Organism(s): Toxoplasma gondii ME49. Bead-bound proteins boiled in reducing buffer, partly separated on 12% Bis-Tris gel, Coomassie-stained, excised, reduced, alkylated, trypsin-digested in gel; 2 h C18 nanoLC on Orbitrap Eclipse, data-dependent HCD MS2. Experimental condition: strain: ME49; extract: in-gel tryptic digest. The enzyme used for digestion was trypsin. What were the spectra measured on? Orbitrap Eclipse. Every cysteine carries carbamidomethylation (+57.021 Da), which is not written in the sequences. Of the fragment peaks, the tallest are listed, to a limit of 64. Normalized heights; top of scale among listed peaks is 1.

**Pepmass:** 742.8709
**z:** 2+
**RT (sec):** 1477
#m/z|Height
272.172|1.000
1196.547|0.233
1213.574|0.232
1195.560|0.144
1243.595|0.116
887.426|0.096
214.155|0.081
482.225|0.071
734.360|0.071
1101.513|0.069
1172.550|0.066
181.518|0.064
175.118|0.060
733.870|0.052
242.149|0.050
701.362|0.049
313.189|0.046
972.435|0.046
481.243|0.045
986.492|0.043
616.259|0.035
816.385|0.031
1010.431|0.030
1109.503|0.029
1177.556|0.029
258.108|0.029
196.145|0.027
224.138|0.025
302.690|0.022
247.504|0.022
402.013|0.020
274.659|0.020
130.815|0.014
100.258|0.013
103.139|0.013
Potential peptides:
- QLAADVADGEKDPR	almost certain
Formula: C61H101N19O24
Theoretical neutral mass: 1483.7267 Da
Precursor error: +0.4 ppm
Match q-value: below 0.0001
Neutral mass: 1483.727 Da
Peak assignments:
  175.118 y1
  272.172 y2
  701.362 y6
  816.385 y7
  887.426 y8
  986.492 y9
  1101.513 y10
  1172.550 y11
  1243.595 y12
  242.149 b2
  313.189 b3
  1213.574 b12
  224.138 b2-H2O
  481.243 b5-H2O
  482.225 b5-NH3
  1195.560 b12-H2O
  1196.547 b12-NH3
  214.155 a2
  733.870 precursor-H2O^2
  734.360 precursor-NH3^2
  258.108 AAD internal